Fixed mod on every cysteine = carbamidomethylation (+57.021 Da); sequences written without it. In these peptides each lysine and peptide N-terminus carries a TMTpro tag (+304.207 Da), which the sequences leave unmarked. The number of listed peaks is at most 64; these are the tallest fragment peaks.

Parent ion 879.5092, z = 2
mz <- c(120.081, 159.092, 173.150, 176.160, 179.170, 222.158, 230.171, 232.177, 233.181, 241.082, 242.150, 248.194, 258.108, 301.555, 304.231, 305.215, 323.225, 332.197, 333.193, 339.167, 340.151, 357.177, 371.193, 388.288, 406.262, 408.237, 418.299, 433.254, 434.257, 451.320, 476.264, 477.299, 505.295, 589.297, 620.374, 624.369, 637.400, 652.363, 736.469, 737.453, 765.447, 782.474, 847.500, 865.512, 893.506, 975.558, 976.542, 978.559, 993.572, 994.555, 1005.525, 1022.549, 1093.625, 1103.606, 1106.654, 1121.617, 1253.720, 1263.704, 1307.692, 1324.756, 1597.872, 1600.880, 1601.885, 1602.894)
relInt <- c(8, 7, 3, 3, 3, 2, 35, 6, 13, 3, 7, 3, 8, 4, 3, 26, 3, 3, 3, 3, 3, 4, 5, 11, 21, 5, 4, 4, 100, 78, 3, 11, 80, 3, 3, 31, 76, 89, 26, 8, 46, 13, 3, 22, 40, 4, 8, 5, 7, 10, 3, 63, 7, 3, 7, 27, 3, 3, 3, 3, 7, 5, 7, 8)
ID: EAFLQEVWK
Match probability: 99%
PTMs: only the fixed ones; Formula: C71[13C]14H130N14[15N]4O21; Precursor mass error: +1.7 ppm; Intensity explained: 84%; Bonds covered: 8 of 8; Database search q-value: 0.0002; Neutral mass: 1757.004 Da; Residues whose order the peaks leave open: none
Assignments: 120.081 (immonium F); 159.092 (immonium W); 242.150 (int LQ); 258.108 (int QE); 305.215 (cleaved tag); 332.197 (int AFL); 339.167 (int QEV-H2O); 357.177 (int QEV); 371.193 (int LQE); 406.262 (a1); 434.257 (b1); 451.320 (y1); 477.299 (a2); 505.295 (b2); 620.374 (y2-NH3); 624.369 (a3); 637.400 (y2); 652.363 (b3); 736.469 (y3); 737.453 (a4); 765.447 (b4); 847.500 (y4-H2O); 865.512 (y4); 893.506 (b5); 975.558 (y5-H2O); 976.542 (y5-NH3); 993.572 (y5); 994.555 (a6); 1005.525 (b6-NH3); 1022.549 (b6); 1093.625 (a7); 1103.606 (b7-H2O); 1106.654 (y6); 1121.617 (b7); 1253.720 (y7); 1307.692 (b8); 1324.756 (y8)

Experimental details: The specimen is from Rattus norvegicus. Recorded for this sample: material: whole brain. The proteins underwent trypsin digestion. Precursors were fragmented using HCD; instrument: Orbitrap Fusion.